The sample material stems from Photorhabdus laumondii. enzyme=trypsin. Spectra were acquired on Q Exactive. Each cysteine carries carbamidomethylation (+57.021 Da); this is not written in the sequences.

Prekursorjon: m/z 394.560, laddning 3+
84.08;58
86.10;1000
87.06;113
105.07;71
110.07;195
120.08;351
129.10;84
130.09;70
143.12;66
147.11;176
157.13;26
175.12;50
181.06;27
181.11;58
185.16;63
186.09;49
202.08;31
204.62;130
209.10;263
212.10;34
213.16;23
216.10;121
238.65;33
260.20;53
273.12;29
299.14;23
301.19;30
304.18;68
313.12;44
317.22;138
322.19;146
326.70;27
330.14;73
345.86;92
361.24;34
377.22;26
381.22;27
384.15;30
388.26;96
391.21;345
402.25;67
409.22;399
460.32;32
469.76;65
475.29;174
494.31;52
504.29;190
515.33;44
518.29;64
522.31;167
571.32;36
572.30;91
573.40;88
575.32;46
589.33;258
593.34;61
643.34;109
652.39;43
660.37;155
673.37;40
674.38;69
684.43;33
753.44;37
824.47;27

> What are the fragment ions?
147.11 y1 +K, 260.20 y2 +I, 317.22 y3 +G, 388.26 y4 +A, 475.29 y5 +S, 589.33 y6 +N, 660.37 y7 +A, 209.10 b2 +HA, 322.19 b3 +L, 409.22 b4 +S, 522.31 b5 +I, 593.34 b6 +A, 129.10 y1-H2O, 130.09 y1-NH3, 571.32 y6-H2O, 572.30 y6-NH3, 643.34 y7-NH3, 304.18 b3-H2O, 391.21 b4-H2O, 504.29 b5-H2O, 181.11 a2, 381.22 a4, 494.31 a5, 186.09 int(AN), 202.08 int(NS), 216.10 int(SAG), 273.12 int(ANS), 330.14 int(NSAG), 84.08 K-NH3 immonium, 86.10 L/I immonium, 87.06 N immonium, 110.07 H immonium

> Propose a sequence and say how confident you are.
HALSIANSAGIK
Probability correct: 99%
Probably mixed in: FPNATHIVQR, charge 3, m/z 394.88; its peaks: 175.12 y1, 402.25 y3, 515.33 y4, 652.39 y5, 753.44 y6, 824.47 y7